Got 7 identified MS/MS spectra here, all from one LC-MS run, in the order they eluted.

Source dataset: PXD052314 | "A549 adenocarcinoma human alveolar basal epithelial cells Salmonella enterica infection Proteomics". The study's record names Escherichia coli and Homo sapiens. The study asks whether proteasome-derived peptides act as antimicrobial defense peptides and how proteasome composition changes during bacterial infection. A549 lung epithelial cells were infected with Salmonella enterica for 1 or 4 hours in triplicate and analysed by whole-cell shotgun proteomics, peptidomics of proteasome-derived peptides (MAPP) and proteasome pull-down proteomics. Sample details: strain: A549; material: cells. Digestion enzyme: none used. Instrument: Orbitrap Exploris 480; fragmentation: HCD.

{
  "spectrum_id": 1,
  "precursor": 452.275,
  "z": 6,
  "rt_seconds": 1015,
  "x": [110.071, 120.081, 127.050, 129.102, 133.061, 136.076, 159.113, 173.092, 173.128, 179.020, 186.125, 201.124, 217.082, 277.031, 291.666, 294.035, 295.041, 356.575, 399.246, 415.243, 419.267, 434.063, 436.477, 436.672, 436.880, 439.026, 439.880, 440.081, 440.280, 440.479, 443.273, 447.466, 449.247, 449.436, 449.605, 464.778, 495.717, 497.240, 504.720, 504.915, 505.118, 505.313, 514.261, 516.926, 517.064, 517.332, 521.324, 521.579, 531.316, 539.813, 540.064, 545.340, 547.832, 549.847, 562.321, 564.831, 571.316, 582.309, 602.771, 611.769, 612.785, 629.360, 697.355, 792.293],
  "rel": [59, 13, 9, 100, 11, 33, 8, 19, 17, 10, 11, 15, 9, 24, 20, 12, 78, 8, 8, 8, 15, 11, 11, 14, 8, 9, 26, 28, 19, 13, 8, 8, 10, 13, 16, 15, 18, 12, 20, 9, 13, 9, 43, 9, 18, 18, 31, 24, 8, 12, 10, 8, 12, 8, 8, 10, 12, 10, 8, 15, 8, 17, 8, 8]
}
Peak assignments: {"y1": 133.061, "y6 2+": 415.243, "y7 2+": 464.778, "y8 2+": 521.324, "y9 2+": 564.831, "y11 3+": 443.273, "b5": 514.261, "b5-NH3": 497.240, "precursor-NH3 6+": 449.436, "immonium H": 110.071, "immonium F": 120.081, "precursor-NH3 6+ iso1": 449.605}
ID: GNKVDIKDRKVKAKSIVFHRKKN (0.90)

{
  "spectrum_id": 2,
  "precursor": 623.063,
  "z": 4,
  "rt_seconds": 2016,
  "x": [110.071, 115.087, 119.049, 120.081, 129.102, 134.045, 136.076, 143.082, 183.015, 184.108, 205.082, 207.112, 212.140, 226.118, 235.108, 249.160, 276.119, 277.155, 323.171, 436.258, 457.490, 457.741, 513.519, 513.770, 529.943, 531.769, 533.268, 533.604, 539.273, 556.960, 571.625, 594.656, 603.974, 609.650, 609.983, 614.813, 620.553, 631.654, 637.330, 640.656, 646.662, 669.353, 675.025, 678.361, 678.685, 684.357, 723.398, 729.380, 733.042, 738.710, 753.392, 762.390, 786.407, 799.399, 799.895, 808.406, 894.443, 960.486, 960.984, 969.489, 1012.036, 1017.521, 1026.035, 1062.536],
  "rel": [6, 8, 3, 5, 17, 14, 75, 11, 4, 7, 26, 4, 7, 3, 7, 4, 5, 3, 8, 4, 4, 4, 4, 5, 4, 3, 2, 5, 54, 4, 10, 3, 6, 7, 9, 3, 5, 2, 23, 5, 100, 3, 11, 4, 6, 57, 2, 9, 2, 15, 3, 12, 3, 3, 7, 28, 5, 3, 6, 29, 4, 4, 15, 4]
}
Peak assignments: {"y1": 134.045, "y2": 205.082, "y3": 276.119, "b14 2+": 808.406, "b14 3+": 539.273, "b15 3+": 571.625, "b16 3+": 603.974, "b17 2+": 969.489, "b17 3+": 646.662, "b18 2+": 1026.035, "b18 3+": 684.357, "b19 3+": 738.710, "b20 3+": 762.390, "b14-H2O 2+": 799.399, "b14-NH3 2+": 799.895, "b17-H2O 2+": 960.486, "b17-NH3 2+": 960.984, "b18-NH3 2+": 1017.521, "internal AA-CO": 115.087, "internal AA": 143.082, "internal YA-CO": 207.112, "internal QP": 226.118, "internal YA": 235.108, "internal LY-CO": 249.160, "internal LY": 277.155, "internal QPP": 323.171, "internal PPQL": 436.258, "immonium H": 110.071, "immonium Y": 136.076}
ID: PGDHRRIRGPEESQPPQLYAAD (0.90)

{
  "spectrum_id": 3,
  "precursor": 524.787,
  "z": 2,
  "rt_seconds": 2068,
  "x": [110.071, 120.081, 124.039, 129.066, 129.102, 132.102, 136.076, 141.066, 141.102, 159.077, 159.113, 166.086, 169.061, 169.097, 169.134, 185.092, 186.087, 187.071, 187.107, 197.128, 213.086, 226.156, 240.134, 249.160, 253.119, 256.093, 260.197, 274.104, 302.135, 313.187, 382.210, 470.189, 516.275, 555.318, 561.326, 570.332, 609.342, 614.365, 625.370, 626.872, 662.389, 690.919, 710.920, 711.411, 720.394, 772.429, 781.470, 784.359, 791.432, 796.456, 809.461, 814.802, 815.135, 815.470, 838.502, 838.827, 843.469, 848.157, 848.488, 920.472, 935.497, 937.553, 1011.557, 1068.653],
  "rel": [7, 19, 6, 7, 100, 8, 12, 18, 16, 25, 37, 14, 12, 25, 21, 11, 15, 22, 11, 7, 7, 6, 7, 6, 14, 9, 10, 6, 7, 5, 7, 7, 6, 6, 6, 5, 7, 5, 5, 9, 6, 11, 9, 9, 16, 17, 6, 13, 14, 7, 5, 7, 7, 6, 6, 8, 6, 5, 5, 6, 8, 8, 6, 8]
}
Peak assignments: {"y1": 166.086, "y2": 253.119, "y6": 720.394, "y7": 791.432, "y8": 920.472, "b7": 796.456, "b2-H2O": 240.134, "precursor-NH3 2+": 516.275, "immonium F": 120.081}
ID: KEAPKELSF (0.90)

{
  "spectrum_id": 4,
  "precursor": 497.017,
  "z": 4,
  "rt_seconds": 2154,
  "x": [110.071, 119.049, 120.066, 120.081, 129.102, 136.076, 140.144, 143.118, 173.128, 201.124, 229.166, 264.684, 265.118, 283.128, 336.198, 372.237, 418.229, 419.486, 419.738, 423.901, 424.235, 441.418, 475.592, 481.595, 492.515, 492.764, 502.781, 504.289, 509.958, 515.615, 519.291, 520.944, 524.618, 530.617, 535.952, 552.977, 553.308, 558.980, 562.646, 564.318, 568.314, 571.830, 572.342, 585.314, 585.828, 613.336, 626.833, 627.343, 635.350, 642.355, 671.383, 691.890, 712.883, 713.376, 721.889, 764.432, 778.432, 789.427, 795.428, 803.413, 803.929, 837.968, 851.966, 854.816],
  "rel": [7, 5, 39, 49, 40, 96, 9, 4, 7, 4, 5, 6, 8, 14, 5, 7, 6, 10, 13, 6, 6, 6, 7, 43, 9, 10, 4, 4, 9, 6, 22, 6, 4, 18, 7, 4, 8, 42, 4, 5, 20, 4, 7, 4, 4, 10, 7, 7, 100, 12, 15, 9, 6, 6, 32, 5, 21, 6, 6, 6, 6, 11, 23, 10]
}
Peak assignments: {"y1": 120.066, "y2": 283.128, "b3": 372.237, "b6": 671.383, "b6 2+": 336.198, "b13 2+": 721.889, "b13 3+": 481.595, "b14 2+": 778.432, "b14 3+": 519.291, "b15 2+": 851.966, "b15 3+": 568.314, "y2-H2O": 265.118, "b13-H2O 2+": 712.883, "b13-NH3 2+": 713.376, "precursor-H2O 4+": 492.515, "precursor-NH3 4+": 492.764, "immonium F": 120.081, "immonium Y": 136.076}
ID: RSKIADGSVKREDIFYT (0.90)

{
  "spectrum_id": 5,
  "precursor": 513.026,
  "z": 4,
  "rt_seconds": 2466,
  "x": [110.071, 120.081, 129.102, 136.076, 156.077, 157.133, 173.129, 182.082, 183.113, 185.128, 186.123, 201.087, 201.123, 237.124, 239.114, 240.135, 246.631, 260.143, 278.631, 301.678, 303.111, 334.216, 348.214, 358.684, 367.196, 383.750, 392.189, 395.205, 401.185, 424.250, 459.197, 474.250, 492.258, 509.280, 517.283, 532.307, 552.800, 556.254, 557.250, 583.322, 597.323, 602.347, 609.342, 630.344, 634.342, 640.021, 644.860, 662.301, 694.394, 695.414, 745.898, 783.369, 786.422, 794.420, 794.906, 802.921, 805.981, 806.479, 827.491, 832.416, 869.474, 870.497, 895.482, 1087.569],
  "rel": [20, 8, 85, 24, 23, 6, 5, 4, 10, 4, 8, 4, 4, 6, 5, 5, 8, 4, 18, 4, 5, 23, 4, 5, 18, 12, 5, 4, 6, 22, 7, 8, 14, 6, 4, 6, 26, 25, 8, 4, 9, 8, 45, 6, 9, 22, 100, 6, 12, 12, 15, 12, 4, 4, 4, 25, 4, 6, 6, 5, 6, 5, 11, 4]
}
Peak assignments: {"y7 2+": 424.250, "y9 2+": 517.283, "y10 2+": 552.800, "y11 2+": 609.342, "y12 2+": 644.860, "y13 2+": 694.394, "y14 2+": 745.898, "y15 2+": 802.921, "y17 2+": 895.482, "y17 3+": 597.323, "y18 3+": 640.021, "b2": 260.143, "b8": 832.416, "b11": 1087.569, "y2-NH3": 201.087, "internal AI-CO": 157.133, "internal AI": 185.128, "internal KG": 186.123, "immonium F": 120.081}
ID: MKGKNCVAIAADRRFGIQA (0.99)

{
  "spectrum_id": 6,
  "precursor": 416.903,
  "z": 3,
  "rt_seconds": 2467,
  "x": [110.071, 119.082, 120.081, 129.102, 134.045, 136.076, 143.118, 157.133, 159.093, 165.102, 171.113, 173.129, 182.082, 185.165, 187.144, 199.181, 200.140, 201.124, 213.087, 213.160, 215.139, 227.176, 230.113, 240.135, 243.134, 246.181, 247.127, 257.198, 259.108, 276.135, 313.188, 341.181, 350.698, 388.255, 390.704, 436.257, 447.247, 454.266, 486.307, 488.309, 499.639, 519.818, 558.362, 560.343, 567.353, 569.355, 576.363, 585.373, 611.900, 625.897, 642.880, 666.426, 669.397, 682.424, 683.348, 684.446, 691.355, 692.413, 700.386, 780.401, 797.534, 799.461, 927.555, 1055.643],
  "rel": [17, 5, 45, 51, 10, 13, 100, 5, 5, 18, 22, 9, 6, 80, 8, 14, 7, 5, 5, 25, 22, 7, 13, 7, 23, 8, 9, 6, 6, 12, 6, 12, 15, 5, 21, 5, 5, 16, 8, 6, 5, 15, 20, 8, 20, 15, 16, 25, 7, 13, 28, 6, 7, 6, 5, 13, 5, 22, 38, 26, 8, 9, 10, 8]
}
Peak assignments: {"y6": 683.348, "y7": 780.401, "y7 2+": 390.704, "y8 2+": 447.247, "b2": 243.134, "y2-H2O": 200.140, "y2-NH3": 201.124, "a2": 215.139, "immonium H": 110.071}
ID: IELLPEAQHKA (0.90)

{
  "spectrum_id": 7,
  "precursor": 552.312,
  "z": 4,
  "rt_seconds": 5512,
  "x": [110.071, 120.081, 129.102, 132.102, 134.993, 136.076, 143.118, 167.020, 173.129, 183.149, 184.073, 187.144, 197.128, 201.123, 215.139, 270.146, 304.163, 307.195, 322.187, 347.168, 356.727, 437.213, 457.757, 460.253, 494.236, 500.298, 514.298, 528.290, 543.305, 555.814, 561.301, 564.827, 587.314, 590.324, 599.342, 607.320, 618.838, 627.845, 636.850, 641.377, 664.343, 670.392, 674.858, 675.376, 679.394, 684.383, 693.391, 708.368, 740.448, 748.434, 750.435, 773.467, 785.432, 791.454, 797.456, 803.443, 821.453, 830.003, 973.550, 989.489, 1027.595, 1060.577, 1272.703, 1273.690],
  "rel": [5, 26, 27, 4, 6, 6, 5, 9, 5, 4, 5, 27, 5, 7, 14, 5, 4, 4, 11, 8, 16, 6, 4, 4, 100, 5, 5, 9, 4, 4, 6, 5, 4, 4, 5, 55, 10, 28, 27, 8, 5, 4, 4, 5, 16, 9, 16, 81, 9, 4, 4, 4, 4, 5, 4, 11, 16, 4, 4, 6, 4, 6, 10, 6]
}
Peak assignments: {"y2": 322.187, "y3": 437.213, "y4": 494.236, "y5": 607.320, "y5 2+": 304.163, "y6": 708.368, "y7": 821.453, "y11 2+": 590.324, "b5": 528.290, "b6": 641.377, "b7": 740.448, "b9 2+": 457.757, "b10": 1027.595, "b10 2+": 514.298, "b11 2+": 564.827, "b13": 1272.703, "b13 2+": 636.850, "b14 2+": 693.391, "b15 3+": 500.298, "y7-H2O": 803.443, "y9-H2O": 973.550, "y10-H2O": 1060.577, "b11-H2O 2+": 555.814, "b12-H2O 2+": 599.342, "b13-H2O 2+": 627.845, "b14-H2O 2+": 684.383, "b16-H2O 2+": 791.454, "internal SL-CO": 173.129, "internal LT-CO": 187.144, "internal LT-H2O": 197.128, "internal SL": 201.123, "internal LT": 215.139, "immonium F": 120.081}
ID: RAGKDLVSSLTSGLLTIGDRF (0.99)